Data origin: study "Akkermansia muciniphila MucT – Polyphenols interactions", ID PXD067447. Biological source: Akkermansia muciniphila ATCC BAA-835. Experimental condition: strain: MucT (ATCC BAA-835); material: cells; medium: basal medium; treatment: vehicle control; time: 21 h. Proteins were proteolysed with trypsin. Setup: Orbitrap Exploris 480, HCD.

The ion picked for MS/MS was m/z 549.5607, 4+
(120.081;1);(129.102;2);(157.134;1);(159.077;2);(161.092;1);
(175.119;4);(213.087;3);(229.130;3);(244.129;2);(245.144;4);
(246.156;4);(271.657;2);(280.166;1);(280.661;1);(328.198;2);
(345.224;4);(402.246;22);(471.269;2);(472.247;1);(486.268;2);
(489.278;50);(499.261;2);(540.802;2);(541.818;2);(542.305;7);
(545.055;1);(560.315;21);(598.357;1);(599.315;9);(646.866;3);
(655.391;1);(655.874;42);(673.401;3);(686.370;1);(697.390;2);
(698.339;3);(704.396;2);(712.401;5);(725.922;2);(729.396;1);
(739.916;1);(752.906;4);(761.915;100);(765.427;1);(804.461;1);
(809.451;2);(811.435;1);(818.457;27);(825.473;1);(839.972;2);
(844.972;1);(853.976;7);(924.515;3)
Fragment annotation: y1 +R = 175.119, y2 +A = 246.156, y3 +V = 345.224, y4 +G = 402.246, y5 +S = 489.278, y5^2 = 245.144, y6 +A = 560.315, y6^2 = 280.661, y7 +L = 673.401, b5 = 599.315, b6 +L = 712.401, b9^2 +LTR = 541.818, b10^2 +I = 598.357, b11^2 +D = 655.874, b12^2 +P = 704.396, b13^2 +D = 761.915, b14^2 +L = 818.457, b15^2 +A = 853.976, y2-17 = 229.130, y3-17 = 328.198, y5-18 = 471.269, y5-17 = 472.247, y6-18 = 542.305, y6-18^2 = 271.657, y7-18 = 655.391, b11-18^2 = 646.866, b13-18^2 = 752.906, b14-18^2 = 809.451, b15-18^2 = 844.972, precursor-18^4 = 545.055, internal AS = 159.077, internal DP = 213.087, internal SGV = 244.129, internal TRID = 486.268
Possible peptides: {"ERVVDLLTRIDPDLASGVAR": "almost certain"}
PTMs: none
Precursor mass error: +3.1 ppm
Matched intensity: 92%
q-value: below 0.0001
Source protein: Catalase (Amuc_2070, B2UPA8)
Protein positions: 537-556
Species: Akkermansia muciniphila
Precursor neutral mass: 2194.214 Da
Residues whose order the peaks leave open: E1-D5, L7-R9